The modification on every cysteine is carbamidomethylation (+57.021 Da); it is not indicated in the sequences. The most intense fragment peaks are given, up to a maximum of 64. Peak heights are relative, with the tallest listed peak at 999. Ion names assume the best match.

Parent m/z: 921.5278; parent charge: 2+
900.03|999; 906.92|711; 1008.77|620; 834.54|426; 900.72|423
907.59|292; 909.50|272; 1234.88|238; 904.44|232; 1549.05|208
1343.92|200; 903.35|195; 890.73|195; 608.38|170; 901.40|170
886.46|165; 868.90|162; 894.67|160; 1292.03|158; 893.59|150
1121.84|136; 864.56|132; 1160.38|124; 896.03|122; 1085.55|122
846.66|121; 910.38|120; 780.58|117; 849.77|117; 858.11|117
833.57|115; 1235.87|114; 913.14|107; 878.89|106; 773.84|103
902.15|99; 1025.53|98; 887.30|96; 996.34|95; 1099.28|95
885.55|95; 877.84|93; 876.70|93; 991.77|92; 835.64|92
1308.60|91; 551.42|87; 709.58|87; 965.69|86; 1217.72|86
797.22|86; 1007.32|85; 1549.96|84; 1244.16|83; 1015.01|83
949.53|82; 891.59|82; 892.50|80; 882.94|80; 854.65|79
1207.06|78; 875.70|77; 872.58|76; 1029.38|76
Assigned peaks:
551.42 → y(5)
608.38 → y(6)
709.58 → b(6)
780.58 → b(7)
834.54 → y(8)
835.64 → y(8) iso1
849.77 → y(16) 2+
875.70 → b(8)-H2O
876.70 → b(8)-NH3
893.59 → b(8)
949.53 → y(9)
991.77 → b(9)-NH3
1008.77 → b(9)
1121.84 → b(10)
1234.88 → b(11)
1235.87 → b(11) iso1
1292.03 → b(12)
1343.92 → y(13)
1549.05 → b(15)
1549.96 → b(15) iso1
Interpretation: [+43.0058]-TVRVPLALDLLGAGEFK (medium, 65%); else another sequence or form (very low, 35%)

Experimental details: Derived from Bacillus subtilis subsp. subtilis str. 168. The sample: strain: 168 trp+; material: cells; extract: Lys-C digest; method: LTQ Orbitrap Elite, CID. Acquired with CID fragmentation. Fragment masses are of low resolution, good to about 0.5 m/z.